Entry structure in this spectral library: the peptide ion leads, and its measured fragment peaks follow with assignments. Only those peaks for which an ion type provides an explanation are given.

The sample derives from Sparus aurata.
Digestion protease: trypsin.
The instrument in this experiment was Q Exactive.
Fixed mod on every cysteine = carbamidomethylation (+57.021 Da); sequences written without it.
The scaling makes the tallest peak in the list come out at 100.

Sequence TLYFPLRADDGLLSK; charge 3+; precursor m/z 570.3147
1184.655 [6] = y11
748.399 [24] = y13++ isotope
747.898 [24] = y13++
738.398 [5] = b13++
668.334 [4] = PLRADD internal
666.367 [12] = y12++
592.832 [22] = y11++
517.333 [4] = y5
347.227 [6] = y3
311.137 [8] = YF internal
283.143 [21] = YF-CO internal
234.144 [25] = y2
216.133 [5] = y2-H2O
215.138 [23] = b2
201.122 [11] = LS internal
197.128 [4] = b2-H2O
187.143 [100] = a2
183.112 [5] = LS-H2O internal
171.112 [4] = GL internal
147.112 [26] = y1
143.117 [9] = GL-CO internal
136.075 [52] = imm Y
130.086 [16] = y1-NH3
129.102 [27] = y1-H2O
120.080 [37] = imm F
Probability: 99%